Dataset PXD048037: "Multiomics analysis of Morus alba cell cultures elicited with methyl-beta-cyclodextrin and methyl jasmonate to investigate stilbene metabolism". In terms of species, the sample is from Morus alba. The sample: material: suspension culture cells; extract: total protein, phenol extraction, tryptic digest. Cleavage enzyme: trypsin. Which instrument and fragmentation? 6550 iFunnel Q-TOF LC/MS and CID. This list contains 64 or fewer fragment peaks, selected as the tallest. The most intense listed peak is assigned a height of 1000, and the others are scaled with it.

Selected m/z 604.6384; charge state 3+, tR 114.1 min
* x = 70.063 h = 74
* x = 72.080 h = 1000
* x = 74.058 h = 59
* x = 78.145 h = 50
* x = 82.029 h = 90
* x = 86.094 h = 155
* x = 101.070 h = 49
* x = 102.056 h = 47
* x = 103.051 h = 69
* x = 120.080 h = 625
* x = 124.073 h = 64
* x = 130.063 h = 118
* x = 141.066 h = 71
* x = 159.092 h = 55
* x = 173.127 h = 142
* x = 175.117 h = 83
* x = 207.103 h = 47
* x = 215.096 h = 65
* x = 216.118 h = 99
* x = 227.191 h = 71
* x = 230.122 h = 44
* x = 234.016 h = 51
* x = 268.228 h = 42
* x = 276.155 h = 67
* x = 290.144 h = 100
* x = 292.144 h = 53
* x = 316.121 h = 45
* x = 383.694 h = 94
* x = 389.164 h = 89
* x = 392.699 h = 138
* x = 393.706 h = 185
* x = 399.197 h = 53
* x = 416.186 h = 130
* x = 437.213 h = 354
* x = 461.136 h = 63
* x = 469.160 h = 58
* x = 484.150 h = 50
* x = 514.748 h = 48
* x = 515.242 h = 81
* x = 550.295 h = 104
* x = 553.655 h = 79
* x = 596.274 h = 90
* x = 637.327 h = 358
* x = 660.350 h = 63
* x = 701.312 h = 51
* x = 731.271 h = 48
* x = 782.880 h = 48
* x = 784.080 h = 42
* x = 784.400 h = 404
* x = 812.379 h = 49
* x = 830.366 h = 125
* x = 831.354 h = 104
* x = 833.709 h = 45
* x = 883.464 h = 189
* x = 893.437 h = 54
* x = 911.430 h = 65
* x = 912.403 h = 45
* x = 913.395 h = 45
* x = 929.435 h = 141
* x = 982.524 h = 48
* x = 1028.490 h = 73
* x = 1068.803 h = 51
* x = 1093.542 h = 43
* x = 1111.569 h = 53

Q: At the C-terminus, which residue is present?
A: It is arginine (R).

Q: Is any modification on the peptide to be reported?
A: Nope.

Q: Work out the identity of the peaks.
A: 72.080: V immonium; 74.058: T immonium; 86.094: L/I immonium; 101.070: Q immonium; 120.080: F immonium; 159.092: W immonium; 175.117: y1; 290.144: y2; 383.694: y6-18(2+); 392.699: y6(2+); 437.213: y3; 515.242: b5; 550.295: y4; 637.327: y5; 701.312: b6; 784.400: y6; 830.366: b7; 883.464: y7; 911.430: b8-18; 912.403: b8-17; 929.435: b8; 982.524: y8; 1028.490: b9; 1093.542: y9-18; 1111.569: y9

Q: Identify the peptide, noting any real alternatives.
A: VDTQAWEVVFSIFDR
Match confidence: 0.99

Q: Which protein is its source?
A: Epidermis-specific secreted glycoprotein EP1 (L484_018658, W9S9U6, Morus notabilis), residues 290 to 304; the same sequence is also encoded elsewhere (other genes: 1).